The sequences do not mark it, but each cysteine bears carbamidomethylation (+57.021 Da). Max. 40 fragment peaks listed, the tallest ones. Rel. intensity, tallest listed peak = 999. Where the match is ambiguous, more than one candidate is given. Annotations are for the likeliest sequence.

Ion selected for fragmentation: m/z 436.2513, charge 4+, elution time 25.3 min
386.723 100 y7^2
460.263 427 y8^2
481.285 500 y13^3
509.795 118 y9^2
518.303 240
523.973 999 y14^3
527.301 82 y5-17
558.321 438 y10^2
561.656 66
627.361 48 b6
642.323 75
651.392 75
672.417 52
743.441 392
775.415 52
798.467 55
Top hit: ATQGRIPVFLDGGVRR
Assignment confidence: fairly high, 90%
Modified residues: none; Chemical formula: C76H128N26O21; Calculated mass: 1740.9747 Da; Precursor error: +0.8 ppm; Share of listed intensity explained: 73%; Backbone bonds with an ion: 6 of 15; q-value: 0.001; Neutral mass: 1740.976 Da

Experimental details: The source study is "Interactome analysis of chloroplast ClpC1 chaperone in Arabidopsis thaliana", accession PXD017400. Source species: Arabidopsis thaliana. The sample: material: rosette leaf, StrepTactin affinity eluate. Proteolytic enzyme: trypsin. Instrument used: Q Exactive.